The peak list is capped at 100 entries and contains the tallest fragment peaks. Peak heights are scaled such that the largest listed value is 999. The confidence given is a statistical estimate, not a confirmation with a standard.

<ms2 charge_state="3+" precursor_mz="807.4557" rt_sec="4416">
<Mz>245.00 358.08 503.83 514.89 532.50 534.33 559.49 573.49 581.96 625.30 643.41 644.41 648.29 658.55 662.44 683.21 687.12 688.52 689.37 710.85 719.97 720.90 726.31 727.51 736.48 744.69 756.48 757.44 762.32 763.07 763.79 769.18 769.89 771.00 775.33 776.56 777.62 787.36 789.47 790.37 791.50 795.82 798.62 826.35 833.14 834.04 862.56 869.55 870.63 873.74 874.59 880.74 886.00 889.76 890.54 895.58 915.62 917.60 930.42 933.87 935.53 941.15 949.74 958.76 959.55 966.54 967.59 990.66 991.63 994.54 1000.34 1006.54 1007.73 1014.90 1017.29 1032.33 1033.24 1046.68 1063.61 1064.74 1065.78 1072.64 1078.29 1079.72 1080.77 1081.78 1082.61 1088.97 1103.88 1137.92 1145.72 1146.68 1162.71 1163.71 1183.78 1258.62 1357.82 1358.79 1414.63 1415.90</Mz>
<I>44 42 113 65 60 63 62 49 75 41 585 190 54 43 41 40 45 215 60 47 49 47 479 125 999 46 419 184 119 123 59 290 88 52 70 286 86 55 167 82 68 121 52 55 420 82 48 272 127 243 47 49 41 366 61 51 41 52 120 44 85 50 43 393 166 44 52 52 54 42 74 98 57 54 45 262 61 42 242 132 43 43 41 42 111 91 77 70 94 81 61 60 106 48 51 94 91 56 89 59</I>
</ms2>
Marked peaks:
| m/z | ion |
|---|---|
| 245.00 | b2 |
| 358.08 | b3 |
| 503.83 | y10²⁺ |
| 532.50 | y11²⁺ |
| 581.96 | y12²⁺ |
| 643.41 | y7 |
| 644.41 | y7 M+1 |
| 726.31 | y21³⁺ |
| 756.48 | y8 |
| 757.44 | y8 M+1 |
| 769.18 | y22³⁺ |
| 776.56 | b14²⁺ |
| 833.14 | b15²⁺ |
| 869.55 | y9 |
| 870.63 | y9 M+1 |
| 873.74 | y17²⁺ |
| 889.76 | b16²⁺ |
| 930.42 | y18²⁺ |
| 958.76 | y19²⁺ |
| 1006.54 | y10 |
| 1007.73 | y10 M+1 |
| 1032.33 | y20²⁺ |
| 1063.61 | y11 |
| 1064.74 | y11 M+1 |
| 1137.92 | b22²⁺ |
| 1162.71 | y12 |
| 1163.71 | y12 M+1 |
| 1258.62 | b11 |
| 1357.82 | b12 |
| 1358.79 | b12 M+1 |
| 1414.63 | b13 |
Proposed peptide: DELFGLKENVIVGHLIPAGTGLK (prob. 99%)
Mods: none
Calculated monoisotopic mass: 2419.3475 Da
Mass error: -0.9 ppm
Explained intensity: 52%

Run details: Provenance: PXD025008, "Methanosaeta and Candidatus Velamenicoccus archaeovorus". Sample details: run type: fraction series; organism: Methanosaeta and Candidatus Velamenicoccus archaeovorus (enrichment culture); material: cells; medium: methanogenic medium with limonene as carbon source; extract: 10 000 S pellet (10kS cells); fraction: gel slice 01. Enzyme: trypsin. Fragmentation by CID; spectra measured on LTQ Orbitrap Velos. MS2 resolution: low (0.5 m/z tolerance).